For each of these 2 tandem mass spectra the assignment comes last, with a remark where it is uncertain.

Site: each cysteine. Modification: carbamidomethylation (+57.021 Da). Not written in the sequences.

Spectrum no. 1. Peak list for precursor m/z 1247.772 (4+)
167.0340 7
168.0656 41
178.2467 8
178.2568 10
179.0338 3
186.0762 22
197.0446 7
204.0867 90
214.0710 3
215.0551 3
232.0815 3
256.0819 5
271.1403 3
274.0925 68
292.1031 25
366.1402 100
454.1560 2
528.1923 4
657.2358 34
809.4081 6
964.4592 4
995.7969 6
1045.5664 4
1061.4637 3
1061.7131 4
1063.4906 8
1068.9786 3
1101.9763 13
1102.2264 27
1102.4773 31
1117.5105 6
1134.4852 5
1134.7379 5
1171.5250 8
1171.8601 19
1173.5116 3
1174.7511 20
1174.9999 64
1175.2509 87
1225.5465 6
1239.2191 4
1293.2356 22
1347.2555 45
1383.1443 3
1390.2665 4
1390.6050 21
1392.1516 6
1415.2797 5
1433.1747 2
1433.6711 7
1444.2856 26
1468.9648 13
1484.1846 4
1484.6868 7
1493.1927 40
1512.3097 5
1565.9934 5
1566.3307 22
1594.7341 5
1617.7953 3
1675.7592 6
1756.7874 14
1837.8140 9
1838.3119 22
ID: no confident match

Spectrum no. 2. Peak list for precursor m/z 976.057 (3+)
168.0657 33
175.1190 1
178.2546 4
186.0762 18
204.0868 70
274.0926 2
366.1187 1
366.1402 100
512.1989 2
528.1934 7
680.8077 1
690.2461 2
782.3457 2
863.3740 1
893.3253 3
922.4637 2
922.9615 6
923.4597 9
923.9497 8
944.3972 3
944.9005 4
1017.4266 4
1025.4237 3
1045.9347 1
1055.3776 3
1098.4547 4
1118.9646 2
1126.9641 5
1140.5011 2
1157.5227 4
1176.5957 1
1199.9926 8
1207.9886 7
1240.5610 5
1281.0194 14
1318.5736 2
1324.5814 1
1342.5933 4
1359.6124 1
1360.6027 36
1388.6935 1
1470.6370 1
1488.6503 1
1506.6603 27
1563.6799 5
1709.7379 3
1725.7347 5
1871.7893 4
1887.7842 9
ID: not identified

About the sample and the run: The sample analysed here came from Homo sapiens. Protease used: trypsin. MS/MS on Orbitrap Fusion Lumos, fragmentation by HCD.